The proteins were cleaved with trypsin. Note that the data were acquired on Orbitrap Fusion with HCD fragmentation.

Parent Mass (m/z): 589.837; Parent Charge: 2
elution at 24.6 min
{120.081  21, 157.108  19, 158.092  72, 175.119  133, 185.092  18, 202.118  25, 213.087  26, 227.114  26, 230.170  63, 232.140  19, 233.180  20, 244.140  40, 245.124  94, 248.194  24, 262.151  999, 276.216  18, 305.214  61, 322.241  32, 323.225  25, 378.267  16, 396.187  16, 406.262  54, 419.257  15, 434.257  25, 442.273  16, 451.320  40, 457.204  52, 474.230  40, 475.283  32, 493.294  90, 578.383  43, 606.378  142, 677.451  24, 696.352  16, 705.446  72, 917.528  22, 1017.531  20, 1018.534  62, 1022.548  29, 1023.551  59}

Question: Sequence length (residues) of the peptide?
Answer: It contains 8 residues.

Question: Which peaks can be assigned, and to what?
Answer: {"175.119": "y1", "262.151": "y2", "474.230": "y4", "406.262": "b1", "493.294": "b2", "606.378": "b3", "705.446": "b4", "917.528": "b6", "157.108": "y1-H2O", "158.092": "y1-NH3", "244.140": "y2-H2O", "245.124": "y2-NH3", "457.204": "y4-NH3", "475.283": "b2-H2O", "378.267": "a1", "578.383": "a3", "677.451": "a4", "185.092": "int(PD-CO)", "213.087": "int(PD)", "305.214": "cleaved tag"}

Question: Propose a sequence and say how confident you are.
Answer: [TMTpro]-TSLVPDSR
Match probability: 99%

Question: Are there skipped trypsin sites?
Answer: None.

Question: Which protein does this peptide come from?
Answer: ArfGAP with FG repeats 2 (Agfg2, A0A8I6GAX8), residues 120 to 127.

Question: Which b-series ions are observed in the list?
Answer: b1, b2, b3, b4 and b6.